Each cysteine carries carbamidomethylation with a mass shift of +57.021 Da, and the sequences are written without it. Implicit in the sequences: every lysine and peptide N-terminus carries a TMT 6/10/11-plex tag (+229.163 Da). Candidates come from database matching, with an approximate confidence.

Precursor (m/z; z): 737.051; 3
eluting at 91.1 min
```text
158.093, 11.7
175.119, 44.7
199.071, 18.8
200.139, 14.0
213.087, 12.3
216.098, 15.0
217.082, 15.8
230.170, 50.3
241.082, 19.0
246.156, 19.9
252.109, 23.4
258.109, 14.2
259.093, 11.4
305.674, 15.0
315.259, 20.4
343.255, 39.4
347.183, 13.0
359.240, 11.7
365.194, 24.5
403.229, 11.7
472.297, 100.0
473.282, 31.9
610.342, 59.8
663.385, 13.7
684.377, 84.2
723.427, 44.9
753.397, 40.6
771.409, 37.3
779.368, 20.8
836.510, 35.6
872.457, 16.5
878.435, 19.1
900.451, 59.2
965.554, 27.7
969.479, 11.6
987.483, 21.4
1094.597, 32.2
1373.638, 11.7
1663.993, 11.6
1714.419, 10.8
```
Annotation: y1 +R 175.119, y2 +A 246.156, y3 +I 359.240, y4 +N 473.282, y5 +H 610.342, y5^2 305.674, y6 +I 723.427, y7 +I 836.510, y8 +E 965.554, y9 +E 1094.597, b1 +I 343.255, b2 +E 472.297, b4 +PD 684.377, b5 +S 771.409, b6 +E 900.451, b7 +S 987.483, b10 +QEE 1373.638, y1-17 158.093, b5-18 753.397, b7-18 969.479, a1 315.259, a6 872.457, int. SE-18 199.071, int. PD 213.087, int. SQ 216.098, int. SE 217.082, int. EE-18 241.082, int. HN 252.109, int. QE 258.109, int. EE 259.093, int. IHN 365.194, whole tag 230.170
Interpretation: IEPDSESQEEIIHNIAR - near certain
PTMs: only the fixed ones | Formula: C91[13C]4H154N25[15N]O34 | Calculated mass: 2208.1225 Da | Explained intensity: 90% | Backbone bonds with an ion: 15 of 16 | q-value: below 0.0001 | From protein: BH3-interacting domain death agonist (Bid, P70444) | Species: Mus musculus | Observed mass: 2208.131 Da

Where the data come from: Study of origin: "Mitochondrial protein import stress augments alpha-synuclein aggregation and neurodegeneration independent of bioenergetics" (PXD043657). Sample origin: Mus musculus. Recorded for this sample: material: spinal cord, Triton X-100 insoluble fraction; extract: 0.5% Triton X-100 insoluble fraction. The peptides come from proteins digested with trypsin. Instrument | Orbitrap Fusion Lumos.